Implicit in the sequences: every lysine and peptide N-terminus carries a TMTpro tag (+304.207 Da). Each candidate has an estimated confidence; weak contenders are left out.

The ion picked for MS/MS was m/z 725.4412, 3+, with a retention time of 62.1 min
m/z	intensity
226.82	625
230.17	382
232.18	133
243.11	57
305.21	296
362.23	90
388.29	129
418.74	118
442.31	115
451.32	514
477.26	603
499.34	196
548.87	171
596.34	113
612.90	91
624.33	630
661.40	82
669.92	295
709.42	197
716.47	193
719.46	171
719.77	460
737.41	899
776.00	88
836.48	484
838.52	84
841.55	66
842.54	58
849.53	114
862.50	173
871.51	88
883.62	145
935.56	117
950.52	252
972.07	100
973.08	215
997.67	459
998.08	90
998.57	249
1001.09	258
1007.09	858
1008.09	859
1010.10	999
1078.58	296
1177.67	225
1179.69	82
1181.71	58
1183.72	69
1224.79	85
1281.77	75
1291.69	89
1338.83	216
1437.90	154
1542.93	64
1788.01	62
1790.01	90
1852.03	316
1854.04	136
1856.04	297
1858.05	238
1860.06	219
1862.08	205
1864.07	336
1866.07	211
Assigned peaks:
451.32  y(1) +K
883.62  y(2) +K
442.31  y(2)++
997.67  y(3) +N
499.34  y(3)++
548.87  y(4)++ +V
1224.79  y(5) +Q
612.90  y(5)++
1338.83  y(6) +N
669.92  y(6)++
1437.90  y(7) +V
719.46  y(7)++
776.00  y(8)++ +I
849.53  y(9)++ +F
362.23  b(1) +G
477.26  b(2) +D
624.33  b(3) +F
737.41  b(4) +I
836.48  b(5) +V
950.52  b(6) +N
1078.58  b(7) +Q
1291.69  b(9) +VN
862.50  b(10)++ +K
661.40  y(6)-NH3++
596.34  a(3)
709.42  a(4)
719.77  precursor-NH3+++
243.11  NQ internal
305.21  intact tag
Ranking:
#1 GDFIVNQVNKK | almost certain
Modifications: only the fixed ones
Intensity explained: 48%
Bond coverage: 10 of 10
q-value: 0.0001
Taxon: Bdellovibrio bacteriovorus
Measured neutral mass: 2173.302 Da
Stretches of unproven order: none

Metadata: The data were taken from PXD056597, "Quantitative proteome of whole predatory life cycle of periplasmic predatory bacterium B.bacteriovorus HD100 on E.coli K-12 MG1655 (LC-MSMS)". Sample organism: Bdellovibrio bacteriovorus HD100. Conditions of this sample: strain: HD100 and K-12 MG1655; material: cell pellet; genotype: wild type; medium: Ca/HEPES buffer. Digest: trypsin. Which instrument? Orbitrap Fusion Lumos.